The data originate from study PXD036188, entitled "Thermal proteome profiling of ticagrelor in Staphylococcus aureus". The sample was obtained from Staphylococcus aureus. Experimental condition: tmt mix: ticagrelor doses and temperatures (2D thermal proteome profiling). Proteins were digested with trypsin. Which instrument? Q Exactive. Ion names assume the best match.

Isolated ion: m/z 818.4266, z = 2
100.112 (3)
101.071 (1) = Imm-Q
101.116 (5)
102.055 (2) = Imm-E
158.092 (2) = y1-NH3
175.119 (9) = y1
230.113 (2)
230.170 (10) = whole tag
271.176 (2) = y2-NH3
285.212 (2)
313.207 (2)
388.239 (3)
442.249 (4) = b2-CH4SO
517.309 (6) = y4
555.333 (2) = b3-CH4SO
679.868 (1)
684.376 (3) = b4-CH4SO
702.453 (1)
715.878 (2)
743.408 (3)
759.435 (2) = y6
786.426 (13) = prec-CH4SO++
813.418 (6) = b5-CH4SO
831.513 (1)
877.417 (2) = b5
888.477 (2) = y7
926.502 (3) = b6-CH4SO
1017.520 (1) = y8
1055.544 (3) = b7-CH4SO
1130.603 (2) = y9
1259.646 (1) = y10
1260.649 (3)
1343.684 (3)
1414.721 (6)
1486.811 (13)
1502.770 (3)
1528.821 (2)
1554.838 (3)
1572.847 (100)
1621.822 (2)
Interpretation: [+229.1629]-M[+15.9949]ELEEIETQLR, 0.90
Molecular formula: C66[13C]4H119N16[15N]O25S | Precursor mass error: -0.1 ppm | Intensity explained: 32% | Bond coverage: 7 of 10 | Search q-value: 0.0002 | Residues whose order the peaks leave open: I6-E7, T8-L10